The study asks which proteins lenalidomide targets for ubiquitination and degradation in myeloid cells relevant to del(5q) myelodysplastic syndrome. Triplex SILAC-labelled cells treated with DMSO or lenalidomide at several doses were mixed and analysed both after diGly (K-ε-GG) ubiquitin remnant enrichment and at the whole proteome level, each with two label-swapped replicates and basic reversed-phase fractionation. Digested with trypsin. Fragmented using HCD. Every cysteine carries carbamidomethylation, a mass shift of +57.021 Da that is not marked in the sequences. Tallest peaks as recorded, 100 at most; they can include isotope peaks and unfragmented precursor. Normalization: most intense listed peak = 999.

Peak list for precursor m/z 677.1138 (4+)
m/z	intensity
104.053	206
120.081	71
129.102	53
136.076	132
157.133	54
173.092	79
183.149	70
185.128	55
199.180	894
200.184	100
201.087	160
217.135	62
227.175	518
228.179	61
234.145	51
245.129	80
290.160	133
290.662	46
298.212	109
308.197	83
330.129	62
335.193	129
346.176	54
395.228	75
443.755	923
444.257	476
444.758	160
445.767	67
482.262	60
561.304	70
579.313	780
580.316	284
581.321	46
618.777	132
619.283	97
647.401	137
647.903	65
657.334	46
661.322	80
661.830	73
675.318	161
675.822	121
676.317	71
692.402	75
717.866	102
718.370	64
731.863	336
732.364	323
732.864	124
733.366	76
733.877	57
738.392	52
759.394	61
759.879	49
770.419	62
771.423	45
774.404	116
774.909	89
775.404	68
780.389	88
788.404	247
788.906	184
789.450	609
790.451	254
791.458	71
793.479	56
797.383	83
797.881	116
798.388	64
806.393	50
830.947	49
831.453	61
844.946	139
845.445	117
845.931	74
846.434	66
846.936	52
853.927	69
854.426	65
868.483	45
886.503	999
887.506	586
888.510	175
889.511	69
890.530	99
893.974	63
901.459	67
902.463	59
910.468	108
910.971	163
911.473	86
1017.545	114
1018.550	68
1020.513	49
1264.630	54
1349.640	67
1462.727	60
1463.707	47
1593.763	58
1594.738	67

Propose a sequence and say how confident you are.
ILAEESYLYKHDIIMPPLPFTSK
Est. probability: 99%

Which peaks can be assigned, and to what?
104.053: Imm-M
120.081: Imm-F
129.102: y(1)-H2O
136.076: Imm-Y
157.133: int(LA-CO)
173.092: int(AE-CO)
185.128: int(LA)
199.180: a(2)
200.184: a(2) 13C
201.087: int(AE)
217.135: int(IM-CO)
227.175: b(2)
228.179: b(2) 13C
234.145: y(2)
245.129: int(IM)
290.160: y(5)^2
290.662: y(5)^2 13C
298.212: b(3)
308.197: int(PPL)
330.129: int(AEE)
335.193: y(3)
346.176: int(PFT)
395.228: y(7)^2
443.755: y(8)^2
444.257: y(8)^2 13C
444.758: y(8)^2 13C2
482.262: y(4)
561.304: y(5)-H2O
579.313: y(5)
580.316: y(5) 13C
581.321: y(5) 13C2
692.402: y(6)
731.863: b(12)^2
732.364: b(12)^2 13C
732.864: b(12)^2 13C2
733.366: b(12)^2 13C3
788.404: b(13)^2
788.906: b(13)^2 13C
789.450: y(7)
790.451: y(7) 13C
791.458: y(7) 13C2
806.393: b(7)
844.946: b(14)^2
845.445: b(14)^2 13C
868.483: y(8)-H2O
886.503: y(8)
887.506: y(8) 13C
888.510: y(8) 13C2
889.511: y(8) 13C3
893.974: y(15)^2
901.459: b(8)-H2O
902.463: b(8)-H2O 13C
910.468: b(15)^2
910.971: b(15)^2 13C
911.473: b(15)^2 13C2
1017.545: y(9)
1018.550: y(9) 13C
1462.727: b(12)

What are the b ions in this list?
b2, b3, b7, b12, b13, b14 and b15.

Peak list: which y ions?
y2, y3, y4, y5, y6, y7, y8, y9 and y15.

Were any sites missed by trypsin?
1 (after K10).

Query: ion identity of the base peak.
m/z 886.503 corresponds to y(8), i.e. the last 8 residues (PPLPFTSK), charge 1+.